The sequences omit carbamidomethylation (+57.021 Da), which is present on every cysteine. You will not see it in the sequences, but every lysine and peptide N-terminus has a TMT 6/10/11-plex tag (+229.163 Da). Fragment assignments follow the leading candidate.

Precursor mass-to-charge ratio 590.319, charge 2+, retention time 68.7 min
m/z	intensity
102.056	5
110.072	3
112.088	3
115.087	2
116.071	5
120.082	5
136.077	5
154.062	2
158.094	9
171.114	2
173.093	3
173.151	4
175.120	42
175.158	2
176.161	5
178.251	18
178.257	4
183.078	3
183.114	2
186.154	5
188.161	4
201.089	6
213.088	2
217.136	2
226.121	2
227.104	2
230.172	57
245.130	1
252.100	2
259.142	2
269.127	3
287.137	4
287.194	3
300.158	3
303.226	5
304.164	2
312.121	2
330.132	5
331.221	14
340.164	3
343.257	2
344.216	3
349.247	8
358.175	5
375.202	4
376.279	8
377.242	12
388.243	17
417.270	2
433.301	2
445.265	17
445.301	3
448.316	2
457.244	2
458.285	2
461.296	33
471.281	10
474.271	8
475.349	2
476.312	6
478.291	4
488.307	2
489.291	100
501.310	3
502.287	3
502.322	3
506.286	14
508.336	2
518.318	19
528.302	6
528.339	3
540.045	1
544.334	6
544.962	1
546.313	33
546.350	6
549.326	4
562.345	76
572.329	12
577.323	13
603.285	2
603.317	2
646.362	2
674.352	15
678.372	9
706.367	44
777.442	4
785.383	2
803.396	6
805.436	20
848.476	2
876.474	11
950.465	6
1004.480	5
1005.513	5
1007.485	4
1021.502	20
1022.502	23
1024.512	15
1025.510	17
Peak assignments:
imm. E: 102.06
imm. R-NH3: 112.09
imm. F: 120.08
y1-NH3: 158.09
y1: 175.12
intact tag: 230.17
y2-NH3: 287.14
internal AQ(deam)V: 300.16
y2: 304.16
internal EAQ(deam)-H2O: 312.12
internal EAQ(deam): 330.13
a1: 349.25
y3-NH3: 358.18
y3: 375.20
b1: 377.24
y4-NH3: 457.24
y4: 474.27
a2: 478.29
b2: 506.29
a3: 549.33
b3: 577.32
y5: 603.32
y6: 674.35
a4: 678.37
b4: 706.37
a5: 777.44
y7-H2O: 785.38
y7: 803.40
b5: 805.44
a6: 848.48
b6: 876.47
b7: 1005.51
Candidate: FEAQ(deam)VAER (confident)
Elemental formula: C49[13C]4H83N12[15N]O17
Share of listed intensity explained: 36%
Bonds covered: 7 of 7
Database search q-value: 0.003
Taxon: Desulfitobacterium hafniense
Precursor neutral mass: 1178.623 Da

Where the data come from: The sample analysed here came from Desulfitobacterium hafniense DCB-2. Conditions of this sample: strain: DCB-2; material: cells; extract: OFF-Gel peptide fraction; fraction: 01. The protease here was trypsin. Instrument: Orbitrap Fusion Lumos (fragmentation by HCD).